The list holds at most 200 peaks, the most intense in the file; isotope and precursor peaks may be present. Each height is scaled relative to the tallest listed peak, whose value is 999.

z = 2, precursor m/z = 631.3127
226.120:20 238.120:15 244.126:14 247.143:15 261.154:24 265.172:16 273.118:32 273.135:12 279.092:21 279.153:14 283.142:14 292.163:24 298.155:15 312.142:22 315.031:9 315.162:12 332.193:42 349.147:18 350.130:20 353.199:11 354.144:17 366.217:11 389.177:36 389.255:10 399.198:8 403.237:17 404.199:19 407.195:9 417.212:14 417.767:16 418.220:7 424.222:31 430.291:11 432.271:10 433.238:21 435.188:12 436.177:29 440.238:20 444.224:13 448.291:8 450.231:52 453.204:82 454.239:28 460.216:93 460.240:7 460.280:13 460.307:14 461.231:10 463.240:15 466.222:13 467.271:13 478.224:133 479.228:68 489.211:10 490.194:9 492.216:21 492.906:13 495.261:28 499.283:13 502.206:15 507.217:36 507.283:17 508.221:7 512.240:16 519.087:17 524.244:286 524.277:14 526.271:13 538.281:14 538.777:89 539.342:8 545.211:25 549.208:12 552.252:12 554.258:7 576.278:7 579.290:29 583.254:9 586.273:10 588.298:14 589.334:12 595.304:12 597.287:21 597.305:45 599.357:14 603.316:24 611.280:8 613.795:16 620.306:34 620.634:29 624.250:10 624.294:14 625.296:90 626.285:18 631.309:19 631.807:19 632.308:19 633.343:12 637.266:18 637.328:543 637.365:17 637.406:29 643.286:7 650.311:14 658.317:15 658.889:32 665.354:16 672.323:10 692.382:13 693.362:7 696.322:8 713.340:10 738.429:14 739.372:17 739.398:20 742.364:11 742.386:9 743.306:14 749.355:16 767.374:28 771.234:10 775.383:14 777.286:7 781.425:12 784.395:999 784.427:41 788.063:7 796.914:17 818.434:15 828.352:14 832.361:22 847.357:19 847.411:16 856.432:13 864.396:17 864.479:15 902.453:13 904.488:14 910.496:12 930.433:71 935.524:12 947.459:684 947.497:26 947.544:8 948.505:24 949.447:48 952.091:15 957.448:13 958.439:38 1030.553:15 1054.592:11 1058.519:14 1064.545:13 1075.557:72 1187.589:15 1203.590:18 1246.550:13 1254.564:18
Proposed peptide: ADKYFLAYDR 99%
Modifications: none | Theoretical neutral mass: 1260.6139 Da | Precursor error: -2.4 ppm | Intensity explained: 64% | Backbone bonds with an ion: 6 of 9 | Protein match: Serpin domain-containing protein (LOC116061130, A0A8C9Z364) | Measured neutral mass: 1260.611 Da | Stretches of unproven order: A1-D2, Y8-R10
Fragment assignments:
  244.126 internal DK
  273.118 y2-17
  292.163 internal KY
  315.162 b3
  332.193 internal FLA
  350.130 internal AYD
  424.222 internal YFL
  436.177 y3-17
  450.231 a4
  453.204 y3
  460.216 b4-18
  478.224 b4
  479.228 b4 isotope
  495.261 internal YFLA
  507.217 y4-17
  508.221 y4-17 isotope
  524.244 y4
  538.281 y8^2+
  554.258 internal DKYF
  597.305 a5
  620.306 y5-17
  625.296 b5
  631.309 p^2+
  631.807 p^2+ isotope
  632.308 p^2+ 2nd isotope
  637.328 y5
  767.374 y6-17
  784.395 y6
  930.433 y7-17
  947.459 y7
  1058.519 y8-17
  1075.557 y8

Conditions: The peptides come from proteins digested with trypsin. Instrument for these spectra: timsTOF Pro.